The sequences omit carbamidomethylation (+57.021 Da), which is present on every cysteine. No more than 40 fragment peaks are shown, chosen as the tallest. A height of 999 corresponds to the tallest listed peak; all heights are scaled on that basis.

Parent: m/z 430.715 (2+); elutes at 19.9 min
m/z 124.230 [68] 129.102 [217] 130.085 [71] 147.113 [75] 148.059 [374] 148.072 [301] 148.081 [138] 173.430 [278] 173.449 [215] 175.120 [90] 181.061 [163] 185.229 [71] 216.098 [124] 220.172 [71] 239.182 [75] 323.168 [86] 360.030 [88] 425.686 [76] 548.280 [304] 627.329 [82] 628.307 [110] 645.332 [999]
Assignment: SQPTNASR (fairly high)
Calculated monoisotopic mass: 859.4148 Da; Explained intensity: 44%; Bonds covered: 3 of 7; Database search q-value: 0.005; Protein match: Uncharacterized protein (Carmil1, Q9CTA1); Location: 65-72; Protein's organism: Mus musculus; Precursor neutral mass: 859.415 Da; Order not fixed by the main ion series: S1-Q2, T4-S7
Peaks accounted for: 175.120 = y1+; 548.280 = y5+; 645.332 = y6+; 323.168 = y6++; 216.098 = b2+; 627.329 = y6-H2O+; 628.307 = y6-NH3+

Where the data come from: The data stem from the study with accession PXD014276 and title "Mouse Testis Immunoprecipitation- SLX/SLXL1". Sample origin: Mus musculus. The sample: material: testis lysate; treatment: SLX/SLXL1 antibody immunoprecipitation. Protease: trypsin. Fragmentation type: HCD.